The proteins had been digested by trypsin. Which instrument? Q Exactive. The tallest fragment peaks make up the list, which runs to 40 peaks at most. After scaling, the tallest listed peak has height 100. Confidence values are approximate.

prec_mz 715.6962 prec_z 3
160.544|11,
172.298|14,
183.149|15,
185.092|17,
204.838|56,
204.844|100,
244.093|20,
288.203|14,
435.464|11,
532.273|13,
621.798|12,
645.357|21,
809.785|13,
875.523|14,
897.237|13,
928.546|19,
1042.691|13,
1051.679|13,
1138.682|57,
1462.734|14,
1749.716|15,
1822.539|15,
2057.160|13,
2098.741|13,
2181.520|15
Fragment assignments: 288.20: y2 +LR; 532.27: y4 +DE; 645.36: y5 +I; 928.55: y8 +AVL; 1138.68: y10 +PI; 185.09: b2 +[Acetyl]-AA; 244.09: int(AGD)
Shortlist: {"[Acetyl]-AAGDGDDSLYPIAVLIDELR": "90%"}
Modifications: acetylation on the N-terminus
Mass error: +1.4 ppm
Cleavages seen: 6 of 19
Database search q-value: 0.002
Residues the ladder does not order: A1-A2, G3-Y10, P11-I12, A13-L15, D17-E18, L19-R20